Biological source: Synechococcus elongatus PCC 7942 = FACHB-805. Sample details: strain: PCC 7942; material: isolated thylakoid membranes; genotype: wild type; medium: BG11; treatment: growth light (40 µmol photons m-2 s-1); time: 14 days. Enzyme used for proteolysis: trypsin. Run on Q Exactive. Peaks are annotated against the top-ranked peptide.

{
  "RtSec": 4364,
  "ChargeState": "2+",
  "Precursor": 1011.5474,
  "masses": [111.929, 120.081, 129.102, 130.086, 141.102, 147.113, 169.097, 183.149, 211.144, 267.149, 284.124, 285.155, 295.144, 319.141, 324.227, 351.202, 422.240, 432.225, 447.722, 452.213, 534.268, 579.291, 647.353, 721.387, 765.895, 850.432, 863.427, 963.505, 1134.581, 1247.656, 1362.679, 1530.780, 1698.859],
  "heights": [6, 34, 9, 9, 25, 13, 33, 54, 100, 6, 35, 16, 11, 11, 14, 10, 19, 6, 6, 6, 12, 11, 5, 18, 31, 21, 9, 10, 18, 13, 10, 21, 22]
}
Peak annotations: 211.144 = b2 | 183.149 = a2 | 284.124 = int. PAD | 120.081 = imm F | 169.097 = int. PA | 765.895 = y15++ | 141.102 = int. PA-CO | 1698.859 = y17 | 850.432 = y8 | 1530.780 = y15 | 422.240 = y4 | 721.387 = y7 | 1134.581 = y11 | 285.155 = int. LGN | 324.227 = b3 | 1247.656 = y12 | 147.113 = y1 | 963.505 = y9 | 1362.679 = y13 | 351.202 = y3 | 129.102 = y1-H2O | 130.086 = y1-NH3 | 452.213 = int. PAPAD
Leading candidate: IPIPAPADLGNLEGLEAGFK [99%]
Calculated mass: 2021.0833 Da
Cleavages seen: 12 of 19
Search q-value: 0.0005
Stretches of unproven order: I1-P2, P4-A5, P6-A7, G10-N11, G14-E16, G18-F19